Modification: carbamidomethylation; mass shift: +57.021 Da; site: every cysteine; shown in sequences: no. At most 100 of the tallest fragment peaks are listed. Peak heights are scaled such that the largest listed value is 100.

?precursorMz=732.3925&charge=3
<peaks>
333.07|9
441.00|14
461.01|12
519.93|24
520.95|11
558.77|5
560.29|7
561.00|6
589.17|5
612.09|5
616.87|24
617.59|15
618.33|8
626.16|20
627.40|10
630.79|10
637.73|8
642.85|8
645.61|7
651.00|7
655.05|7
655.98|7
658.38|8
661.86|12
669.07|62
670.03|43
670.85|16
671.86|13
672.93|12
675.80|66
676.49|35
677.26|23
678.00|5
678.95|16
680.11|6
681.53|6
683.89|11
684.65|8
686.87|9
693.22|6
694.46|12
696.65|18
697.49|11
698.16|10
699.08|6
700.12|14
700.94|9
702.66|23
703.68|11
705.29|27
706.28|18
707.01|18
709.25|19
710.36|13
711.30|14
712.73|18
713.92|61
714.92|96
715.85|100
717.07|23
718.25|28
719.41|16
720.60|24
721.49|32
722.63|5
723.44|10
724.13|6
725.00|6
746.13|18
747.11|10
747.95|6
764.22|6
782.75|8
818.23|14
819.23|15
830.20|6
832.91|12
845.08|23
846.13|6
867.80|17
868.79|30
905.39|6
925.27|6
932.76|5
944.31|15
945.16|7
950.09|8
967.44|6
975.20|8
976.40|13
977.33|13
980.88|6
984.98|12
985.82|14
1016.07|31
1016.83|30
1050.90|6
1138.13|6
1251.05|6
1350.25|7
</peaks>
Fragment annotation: 333.07 y3+ +SVK; 560.29 y5+ +VQ; 984.98 y19++; 675.80 b13++; 867.80 b17++; 1016.07 b20-H2O++; 658.38 a7+
Suggested sequence: LLAADSDFFASLVVDAVQSVK (0.90)
Mods: none
Formula: C100H159N23O32
Theoretical neutral mass: 2194.1522 Da
Error: +1.6 ppm
Intensity explained: 9%
Order taken from the database: A3-V13, V14-A16, S19-K21

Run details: Proteins were digested with trypsin. Method used for fragmentation: CID. Low-resolution MS/MS; allow 0.5 m/z on fragment masses.